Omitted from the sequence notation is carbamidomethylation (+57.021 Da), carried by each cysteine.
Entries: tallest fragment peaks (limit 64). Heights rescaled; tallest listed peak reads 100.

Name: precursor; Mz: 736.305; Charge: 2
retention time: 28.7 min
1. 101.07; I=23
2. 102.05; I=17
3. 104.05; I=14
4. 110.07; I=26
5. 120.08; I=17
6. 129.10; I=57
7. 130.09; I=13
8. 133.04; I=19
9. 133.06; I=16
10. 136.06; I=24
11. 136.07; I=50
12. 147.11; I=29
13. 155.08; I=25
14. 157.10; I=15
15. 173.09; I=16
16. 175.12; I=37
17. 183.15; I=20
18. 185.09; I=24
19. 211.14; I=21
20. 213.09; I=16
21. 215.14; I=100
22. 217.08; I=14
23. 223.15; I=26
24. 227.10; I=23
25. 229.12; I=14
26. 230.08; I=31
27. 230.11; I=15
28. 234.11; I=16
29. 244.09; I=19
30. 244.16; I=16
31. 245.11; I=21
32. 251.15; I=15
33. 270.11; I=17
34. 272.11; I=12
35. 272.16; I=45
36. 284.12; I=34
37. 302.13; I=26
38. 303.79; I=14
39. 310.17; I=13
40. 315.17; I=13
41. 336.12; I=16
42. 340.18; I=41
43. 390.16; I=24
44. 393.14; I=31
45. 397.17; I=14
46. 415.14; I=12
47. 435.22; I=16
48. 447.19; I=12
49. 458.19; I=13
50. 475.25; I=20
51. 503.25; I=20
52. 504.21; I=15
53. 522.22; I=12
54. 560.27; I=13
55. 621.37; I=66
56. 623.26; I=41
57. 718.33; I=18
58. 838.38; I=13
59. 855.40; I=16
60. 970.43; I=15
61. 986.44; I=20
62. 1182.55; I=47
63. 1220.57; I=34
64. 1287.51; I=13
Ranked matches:
1. SPDDAMQTNAMYK: likely, 75%
Measured neutral mass: 1470.595 Da
Explained peaks:
129.10 y1-H2O
136.07 imm. Y
147.11 y1
185.09 b2
101.07 imm. Q
986.44 y8
855.40 y7
157.10 a2
104.05 imm. M
130.09 y1-NH3
310.17 y2
838.38 y7-NH3
1287.51 y11
415.14 b4

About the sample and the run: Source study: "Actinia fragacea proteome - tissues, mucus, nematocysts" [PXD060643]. Sample source (organism): Actinia fragacea. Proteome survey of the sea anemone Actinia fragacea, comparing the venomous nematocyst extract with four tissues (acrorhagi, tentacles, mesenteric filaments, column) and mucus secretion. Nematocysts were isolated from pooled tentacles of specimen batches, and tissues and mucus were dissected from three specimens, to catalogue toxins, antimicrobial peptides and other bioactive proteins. Sample details: extract: SDT buffer protein extract, trypsin digest. Cleavage enzyme: trypsin. Acquisition details: instrument Q Exactive HF, fragmentation HCD.